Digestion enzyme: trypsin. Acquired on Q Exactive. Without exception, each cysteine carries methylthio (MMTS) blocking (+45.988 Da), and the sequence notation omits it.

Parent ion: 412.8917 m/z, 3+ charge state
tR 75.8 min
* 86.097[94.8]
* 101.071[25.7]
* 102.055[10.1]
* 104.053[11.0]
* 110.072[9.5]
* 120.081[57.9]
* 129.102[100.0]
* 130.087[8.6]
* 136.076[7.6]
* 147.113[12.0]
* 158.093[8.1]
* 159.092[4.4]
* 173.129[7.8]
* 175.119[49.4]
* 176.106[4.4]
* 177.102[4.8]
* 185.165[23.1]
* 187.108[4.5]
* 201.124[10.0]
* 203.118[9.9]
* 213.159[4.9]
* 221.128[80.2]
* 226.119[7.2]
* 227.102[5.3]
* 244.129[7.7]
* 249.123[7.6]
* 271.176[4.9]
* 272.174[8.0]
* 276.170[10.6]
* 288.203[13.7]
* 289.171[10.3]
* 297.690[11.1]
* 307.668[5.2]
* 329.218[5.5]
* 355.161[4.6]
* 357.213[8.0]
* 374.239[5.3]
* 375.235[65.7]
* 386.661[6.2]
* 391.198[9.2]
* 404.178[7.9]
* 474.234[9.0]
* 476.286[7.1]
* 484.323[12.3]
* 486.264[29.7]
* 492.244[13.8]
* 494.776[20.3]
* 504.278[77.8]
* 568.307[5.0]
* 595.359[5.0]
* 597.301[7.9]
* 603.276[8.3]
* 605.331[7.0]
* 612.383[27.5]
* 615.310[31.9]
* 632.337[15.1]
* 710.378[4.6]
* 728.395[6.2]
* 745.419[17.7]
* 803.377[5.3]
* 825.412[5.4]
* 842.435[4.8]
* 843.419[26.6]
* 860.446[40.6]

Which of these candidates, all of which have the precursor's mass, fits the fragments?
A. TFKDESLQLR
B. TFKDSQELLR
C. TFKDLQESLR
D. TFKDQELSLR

Selected: C, TFKDLQESLR. Matched b and y ions by option: 8 for A, 8 for B, 12 for C and 9 for D.

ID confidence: firm
Identified fragments: 175.119 y1 | 288.203 y2 | 375.235 y3 | 504.278 y4 | 632.337 y5 | 745.419 y6 | 860.446 y7 | 494.776 y8++ | 568.307 y9++ | 249.123 b2 | 492.244 b4 | 605.331 b5 | 158.093 y1-NH3 | 271.176 y2-NH3 | 486.264 y4-H2O | 244.129 y4-NH3++ | 615.310 y5-NH3 | 307.668 y5-H2O++ | 728.395 y6-NH3 | 842.435 y7-H2O | 843.419 y7-NH3 | 474.234 b4-H2O | 221.128 a2 | 173.129 int(SL-CO) | 201.124 int(SL) | 276.170 int(FK) | 357.213 int(KDL) | 391.198 int(FKD) | 86.097 imm. L/I | 101.071 imm. Q | 102.055 imm. E | 120.081 imm. F